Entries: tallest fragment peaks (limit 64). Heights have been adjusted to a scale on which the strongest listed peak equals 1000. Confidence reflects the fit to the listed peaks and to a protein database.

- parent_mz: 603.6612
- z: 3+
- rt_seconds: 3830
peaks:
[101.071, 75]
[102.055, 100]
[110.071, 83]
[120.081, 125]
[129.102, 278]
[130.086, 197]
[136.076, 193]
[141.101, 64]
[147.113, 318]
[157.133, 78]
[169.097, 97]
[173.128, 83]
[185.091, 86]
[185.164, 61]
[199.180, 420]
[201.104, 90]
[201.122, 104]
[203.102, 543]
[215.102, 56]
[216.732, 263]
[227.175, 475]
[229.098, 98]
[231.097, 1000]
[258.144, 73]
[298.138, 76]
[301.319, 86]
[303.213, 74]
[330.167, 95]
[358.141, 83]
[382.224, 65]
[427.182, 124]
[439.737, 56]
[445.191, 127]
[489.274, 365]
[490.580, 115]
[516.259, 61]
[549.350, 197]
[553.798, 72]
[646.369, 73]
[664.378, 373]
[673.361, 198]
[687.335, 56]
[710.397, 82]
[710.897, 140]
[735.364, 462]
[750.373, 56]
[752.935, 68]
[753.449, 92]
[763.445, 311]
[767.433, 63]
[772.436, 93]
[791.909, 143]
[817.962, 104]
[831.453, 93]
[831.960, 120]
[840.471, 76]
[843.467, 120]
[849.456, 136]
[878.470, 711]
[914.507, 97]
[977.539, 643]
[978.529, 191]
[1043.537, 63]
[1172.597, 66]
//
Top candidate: ILLPAEEEAAVGTRPDK (prob. 99%)
Mods: none; Theoretical neutral mass: 1807.9680 Da; Cleavages seen: 9 of 16; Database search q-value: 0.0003; Cleavage: one end was not made by the enzyme; Order taken from the database: P4-E6, G12-D16
Annotation: 147.113 y1 +K; 673.361 y6; 772.436 y7 +V; 843.467 y8 +A; 914.507 y9 +A; 1043.537 y10 +E; 1172.597 y11 +E; 735.364 y14^2+ +PAE; 490.580 y14^3+; 791.909 y15^2+ +L; 227.175 b2 +IL; 129.102 y1-H2O; 130.086 y1-NH3; 199.180 a2; 258.144 internal VGT; 298.138 internal PAE; 427.182 internal PAEE; 102.055 E immonium

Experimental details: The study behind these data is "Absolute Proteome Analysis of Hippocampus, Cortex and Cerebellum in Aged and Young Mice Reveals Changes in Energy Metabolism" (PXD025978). Sample: Mus musculus. Sample conditions: strain: C57BL/10J; extract: SDS lysate, MED FASP LysC and trypsin digest. The enzyme used for digestion was trypsin. Acquisition details: instrument Q Exactive HF, fragmentation HCD.